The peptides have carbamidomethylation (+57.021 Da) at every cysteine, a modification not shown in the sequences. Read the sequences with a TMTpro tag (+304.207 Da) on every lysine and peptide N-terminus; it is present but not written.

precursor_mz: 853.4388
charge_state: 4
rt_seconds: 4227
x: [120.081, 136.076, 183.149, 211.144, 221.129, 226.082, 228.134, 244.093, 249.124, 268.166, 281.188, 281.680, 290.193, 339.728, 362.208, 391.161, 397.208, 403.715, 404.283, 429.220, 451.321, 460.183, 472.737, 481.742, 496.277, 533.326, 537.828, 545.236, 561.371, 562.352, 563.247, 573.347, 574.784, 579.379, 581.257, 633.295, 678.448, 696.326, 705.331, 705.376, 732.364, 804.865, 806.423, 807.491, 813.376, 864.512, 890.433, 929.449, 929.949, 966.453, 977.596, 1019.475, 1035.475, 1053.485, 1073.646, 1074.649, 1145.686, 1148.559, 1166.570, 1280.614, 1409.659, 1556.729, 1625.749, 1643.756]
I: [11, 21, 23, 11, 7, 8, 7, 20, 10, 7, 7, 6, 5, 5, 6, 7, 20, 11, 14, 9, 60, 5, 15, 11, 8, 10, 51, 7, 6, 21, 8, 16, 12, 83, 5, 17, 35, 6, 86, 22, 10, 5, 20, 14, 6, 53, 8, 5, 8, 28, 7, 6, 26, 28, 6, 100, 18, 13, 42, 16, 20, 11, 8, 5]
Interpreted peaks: {"120.081": "imm(F)", "136.076": "imm(Y)", "183.149": "internal PI-CO", "211.144": "internal PI", "226.082": "internal NE-H2O", "228.134": "internal LN", "244.093": "internal NE", "268.166": "internal PIG", "281.680": "y2-NH3 2+", "290.193": "y2 2+", "339.728": "y3 2+", "391.161": "internal NEF", "397.208": "internal PIGE", "404.283": "b1", "451.321": "y1", "496.277": "internal PIGEV", "533.326": "b2", "537.828": "y7 2+", "561.371": "y2-H2O", "562.352": "a3", "573.347": "y8 2+", "579.379": "y2", "678.448": "y3", "705.376": "b4", "806.423": "b5", "807.491": "y4", "864.512": "y5", "966.453": "b6", "977.596": "y6", "1035.475": "b7-H2O", "1053.485": "b7", "1074.649": "y7", "1145.686": "y8", "1148.559": "b8-H2O", "1166.570": "b8", "1280.614": "b9", "1409.659": "b10", "1556.729": "b11", "1625.749": "b12-H2O", "1643.756": "b12"}
Peptide matches: {"VEGDTCSLNEFSITGSTYAPIGEVQK": "99%"}
Mods: only the fixed ones; Cleavages seen: 19 of 25; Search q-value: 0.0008; Organism: Mus musculus; Residues whose order the peaks leave open: G3-D4, I13-Y18

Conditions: Organism: Mus musculus. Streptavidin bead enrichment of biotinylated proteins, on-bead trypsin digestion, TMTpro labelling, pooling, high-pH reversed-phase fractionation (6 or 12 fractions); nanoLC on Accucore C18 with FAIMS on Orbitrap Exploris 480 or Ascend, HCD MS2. Sample conditions: extract: streptavidin-enriched biotinylated proteins. Digestion enzyme: trypsin. Peptides were fragmented with HCD.